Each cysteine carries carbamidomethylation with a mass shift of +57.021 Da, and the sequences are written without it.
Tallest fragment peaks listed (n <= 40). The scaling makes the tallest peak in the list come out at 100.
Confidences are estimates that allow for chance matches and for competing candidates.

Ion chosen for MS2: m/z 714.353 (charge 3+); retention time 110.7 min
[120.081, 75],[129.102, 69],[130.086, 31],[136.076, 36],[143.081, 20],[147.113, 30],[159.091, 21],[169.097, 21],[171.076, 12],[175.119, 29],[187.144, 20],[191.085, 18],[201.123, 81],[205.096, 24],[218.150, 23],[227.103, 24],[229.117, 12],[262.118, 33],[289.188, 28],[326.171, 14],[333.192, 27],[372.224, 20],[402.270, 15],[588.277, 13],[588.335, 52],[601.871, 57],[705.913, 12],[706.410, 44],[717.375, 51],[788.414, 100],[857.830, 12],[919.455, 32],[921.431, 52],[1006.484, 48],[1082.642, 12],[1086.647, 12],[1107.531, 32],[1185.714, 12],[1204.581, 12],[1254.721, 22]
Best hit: FGGVGTSLSDITSMAEGELAAK
Chance of being right: 99%
PTMs: none; Backbone bonds with an ion: 13 of 21; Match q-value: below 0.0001; Neutral mass: 2140.037 Da; Residues the ladder does not order: F1-G2, V4-D10, G17-E18
Fragment assignments:
[120.081, 75] [immonium F],[129.102, 69] [y1-H2O],[130.086, 31] [y1-NH3],[136.076, 36] [?],[143.081, 20] [int(AA)],[147.113, 30] [y1],[159.091, 21] [?],[169.097, 21] [?],[171.076, 12] [?],[175.119, 29] [?],[187.144, 20] [?],[191.085, 18] [?],[201.123, 81] [y2-NH3],[205.096, 24] [b2],[218.150, 23] [y2],[227.103, 24] [?],[229.117, 12] [int(DI)],[262.118, 33] [b3],[289.188, 28] [y3],[326.171, 14] [?],[333.192, 27] [?],[372.224, 20] [?],[402.270, 15] [y4],[588.277, 13] [b7-H2O],[588.335, 52] [y6],[601.871, 57] [?],[705.913, 12] [?],[706.410, 44] [?],[717.375, 51] [y7],[788.414, 100] [y8],[857.830, 12] [?],[919.455, 32] [y9],[921.431, 52] [b10],[1006.484, 48] [y10],[1082.642, 12] [?],[1086.647, 12] [?],[1107.531, 32] [y11],[1185.714, 12] [?],[1204.581, 12] [b13-H2O],[1254.721, 22] [?]

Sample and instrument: The sample was digested using trypsin. Peptides were fragmented with HCD and the spectra were recorded on Orbitrap Exploris 480.